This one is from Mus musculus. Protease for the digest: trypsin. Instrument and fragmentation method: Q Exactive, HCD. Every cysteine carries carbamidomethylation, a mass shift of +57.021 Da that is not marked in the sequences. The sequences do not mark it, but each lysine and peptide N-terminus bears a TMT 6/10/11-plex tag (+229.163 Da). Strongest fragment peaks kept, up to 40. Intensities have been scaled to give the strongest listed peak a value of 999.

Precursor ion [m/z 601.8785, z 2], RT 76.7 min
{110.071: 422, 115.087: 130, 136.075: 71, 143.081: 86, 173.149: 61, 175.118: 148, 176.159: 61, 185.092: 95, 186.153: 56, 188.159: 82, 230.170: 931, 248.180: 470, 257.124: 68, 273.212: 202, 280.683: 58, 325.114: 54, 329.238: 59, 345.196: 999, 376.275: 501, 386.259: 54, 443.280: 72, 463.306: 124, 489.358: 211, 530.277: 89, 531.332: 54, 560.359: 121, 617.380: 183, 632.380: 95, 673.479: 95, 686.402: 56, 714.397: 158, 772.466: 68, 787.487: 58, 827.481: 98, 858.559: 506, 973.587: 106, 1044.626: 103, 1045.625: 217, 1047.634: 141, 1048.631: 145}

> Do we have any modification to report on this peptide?
Yes, specifically deamidation on N1.

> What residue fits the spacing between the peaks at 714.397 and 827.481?
The gap equals 113.084 and corresponds to leucine or isoleucine (L/I), which has a residue mass of 113.084.

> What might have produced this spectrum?
N(deam)GQALLK
Assignment confidence: highly likely, 95%

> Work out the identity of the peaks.
230.170 [whole tag]; 257.124 [int. GQA]; 345.196 [b1]; 376.275 [y1]; 489.358 [y2]; 530.277 [b3]; 673.479 [y4]; 686.402 [a5]; 714.397 [b5]; 827.481 [b6]; 858.559 [y6]

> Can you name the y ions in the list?
y1, y2, y4 and y6.

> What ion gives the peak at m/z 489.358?
That peak, m/z 489.358, is y2: the last 2 residues (LK), charge 1+.

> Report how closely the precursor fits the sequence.
The calculated m/z equals 601.8791; accordingly, the error equals -1.0 ppm.